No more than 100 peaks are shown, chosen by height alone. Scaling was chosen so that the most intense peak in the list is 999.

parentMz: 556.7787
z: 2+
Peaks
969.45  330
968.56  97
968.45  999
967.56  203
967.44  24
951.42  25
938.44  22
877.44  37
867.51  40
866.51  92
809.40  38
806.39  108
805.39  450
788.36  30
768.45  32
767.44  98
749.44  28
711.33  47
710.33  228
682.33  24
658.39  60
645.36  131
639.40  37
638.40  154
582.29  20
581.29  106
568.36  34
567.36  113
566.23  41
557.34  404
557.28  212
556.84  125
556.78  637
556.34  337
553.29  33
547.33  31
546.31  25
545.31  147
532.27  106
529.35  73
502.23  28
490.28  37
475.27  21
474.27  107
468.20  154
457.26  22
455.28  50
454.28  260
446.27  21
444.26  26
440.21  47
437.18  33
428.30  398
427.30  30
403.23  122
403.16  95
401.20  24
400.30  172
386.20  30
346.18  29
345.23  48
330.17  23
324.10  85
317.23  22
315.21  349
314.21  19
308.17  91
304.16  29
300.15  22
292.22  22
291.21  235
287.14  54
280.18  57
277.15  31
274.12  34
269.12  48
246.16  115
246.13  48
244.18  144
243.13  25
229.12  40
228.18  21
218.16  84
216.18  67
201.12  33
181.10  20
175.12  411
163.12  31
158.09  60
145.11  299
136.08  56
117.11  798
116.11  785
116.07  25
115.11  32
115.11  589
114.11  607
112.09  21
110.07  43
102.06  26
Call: [+144.1021]-YC[+57.0215]IEVER (prob. 0.99)
Formula: C45[13C]3H77N12[15N]O15S; Precursor error: -2.3 ppm; Matched intensity: 51%; Bonds covered: 6 of 6; Source protein: Cilia- and flagella-associated protein 45 (Cfap45, Q9D9U9); Organism: Mus musculus; Precursor neutral mass: 1111.543 Da; Residues whose order the peaks leave open: none
Annotated peaks: 102.06 -> imm. E | 112.09 -> imm. R-NH3 | 114.11 -> reporter | 115.11 -> reporter | 115.11 -> reporter | 116.11 -> reporter | 117.11 -> reporter | 136.08 -> imm. Y | 145.11 -> intact tag | 158.09 -> y(1)-NH3 | 175.12 -> y(1) | 280.18 -> a(1) | 287.14 -> y(2)-NH3 | 304.16 -> y(2) | 308.17 -> b(1) | 386.20 -> y(3)-NH3 | 403.16 -> int. C[+57.0215]IE | 403.23 -> y(3) | 440.21 -> a(2) | 468.20 -> b(2) | 502.23 -> int. C[+57.0215]IEV | 532.27 -> y(4) | 553.29 -> a(3) | 556.78 -> parent²⁺ | 557.28 -> parent²⁺ iso1 | 581.29 -> b(3) | 582.29 -> b(3) iso1 | 645.36 -> y(5) | 682.33 -> a(4) | 710.33 -> b(4) | 711.33 -> b(4) iso1 | 788.36 -> y(6)-NH3 | 805.39 -> y(6) | 806.39 -> y(6) iso1 | 809.40 -> b(5) | 938.44 -> b(6)

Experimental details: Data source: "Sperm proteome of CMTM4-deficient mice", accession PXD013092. Derived from Mus musculus. The protease here was trypsin. Measured on Q Exactive.